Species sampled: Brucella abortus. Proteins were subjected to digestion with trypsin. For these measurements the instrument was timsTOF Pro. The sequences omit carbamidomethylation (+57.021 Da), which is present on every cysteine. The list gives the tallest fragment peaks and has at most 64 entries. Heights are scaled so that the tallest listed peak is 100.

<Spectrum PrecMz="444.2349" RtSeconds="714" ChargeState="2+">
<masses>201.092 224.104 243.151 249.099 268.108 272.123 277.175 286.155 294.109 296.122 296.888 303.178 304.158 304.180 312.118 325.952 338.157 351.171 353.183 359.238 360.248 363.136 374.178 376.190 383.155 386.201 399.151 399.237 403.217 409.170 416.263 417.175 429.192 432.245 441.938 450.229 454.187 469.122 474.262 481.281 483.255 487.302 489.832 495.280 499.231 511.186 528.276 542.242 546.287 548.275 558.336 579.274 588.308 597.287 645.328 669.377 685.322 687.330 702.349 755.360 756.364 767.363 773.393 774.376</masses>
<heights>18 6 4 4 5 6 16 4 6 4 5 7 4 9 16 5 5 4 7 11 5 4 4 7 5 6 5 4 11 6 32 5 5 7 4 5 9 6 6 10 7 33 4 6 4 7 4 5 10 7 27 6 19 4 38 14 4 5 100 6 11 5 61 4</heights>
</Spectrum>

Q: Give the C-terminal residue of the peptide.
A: Arginine, i.e. R.

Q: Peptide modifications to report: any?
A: No modification to report.

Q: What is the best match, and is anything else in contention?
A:
1) EAEAAIAGR - very strong

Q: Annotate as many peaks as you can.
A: 272.123 AEA internal; 286.155 y3-NH3; 303.178 y3; 312.118 b3-H2O; 383.155 b4-H2O; 399.237 y4-NH3; 416.263 y4; 454.187 b5-H2O; 487.302 y5; 558.336 y6; 669.377 y7-H2O
Probable co-eluting peptide: IANNDLAR (2+, m/z 443.74): 359.238 y3; 588.308 y5; 702.349 y6; 773.393 y7